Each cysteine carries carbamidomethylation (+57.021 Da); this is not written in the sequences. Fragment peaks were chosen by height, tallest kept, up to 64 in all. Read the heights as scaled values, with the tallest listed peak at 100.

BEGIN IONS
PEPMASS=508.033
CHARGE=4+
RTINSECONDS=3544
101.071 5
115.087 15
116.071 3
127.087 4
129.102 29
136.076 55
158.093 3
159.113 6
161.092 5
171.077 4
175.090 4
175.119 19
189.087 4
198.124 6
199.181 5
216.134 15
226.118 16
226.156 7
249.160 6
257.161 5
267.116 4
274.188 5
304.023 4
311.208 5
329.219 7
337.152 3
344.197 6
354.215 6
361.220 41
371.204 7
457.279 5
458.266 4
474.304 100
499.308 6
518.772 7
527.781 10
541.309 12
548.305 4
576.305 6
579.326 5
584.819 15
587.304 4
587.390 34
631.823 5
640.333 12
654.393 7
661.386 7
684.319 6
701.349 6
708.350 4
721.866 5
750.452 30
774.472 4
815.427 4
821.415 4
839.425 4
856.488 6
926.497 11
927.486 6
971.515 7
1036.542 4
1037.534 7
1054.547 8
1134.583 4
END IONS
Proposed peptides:
#1 SKIEENPKQPQYIISVR	0.98
Bonds covered: 14 of 16; Observed mass: 2028.103 Da; Order not fixed by the main ion series: S1-K2, P7-K8
Fragment ions: imm. Q = 101.071; imm. Y = 136.076; y(1)-NH3+ = 158.093; y(1)+ = 175.119; b(2)-H2O+ = 198.124; b(2)+ = 216.134; internal QP = 226.118; internal PK = 226.156; y(2)-NH3+ = 257.161; y(2)+ = 274.188; b(3)-H2O+ = 311.208; b(3)+ = 329.219; y(3)-NH3+ = 344.197; internal PKQ = 354.215; y(3)+ = 361.220; y(4)-NH3+ = 457.279; b(4)+ = 458.266; y(4)+ = 474.304; b(9)-H2O++ = 518.772; b(9)++ = 527.781; b(10)++ = 576.305; internal PKQPQ = 579.326; b(5)+ = 587.304; y(5)+ = 587.390; b(11)-NH3++ = 631.823; b(11)++ = 640.333; b(6)-NH3+ = 684.319; b(6)+ = 701.349; b(12)++ = 721.866; y(6)+ = 750.452; b(8)+ = 926.497; b(9)-H2O+ = 1036.542; b(9)-NH3+ = 1037.534; b(9)+ = 1054.547; b(10)-NH3+ = 1134.583
Likely co-fragmented peptide: TSAMYDTTLGIHSK (3+, m/z 508.92): b(2)+ = 189.087; y(3)+ = 371.204; y(5)+ = 541.309; y(6)+ = 654.393; y(8)+ = 856.488; y(9)+ = 971.515

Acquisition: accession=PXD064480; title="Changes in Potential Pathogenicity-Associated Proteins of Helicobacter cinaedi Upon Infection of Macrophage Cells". Biological source: Helicobacter cinaedi CCUG 18818 = ATCC BAA-847. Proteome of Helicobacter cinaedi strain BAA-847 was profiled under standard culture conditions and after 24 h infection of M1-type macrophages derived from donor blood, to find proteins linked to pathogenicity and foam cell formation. Peptides were generated by digestion with trypsin. Acquisition instrument: Q Exactive HF.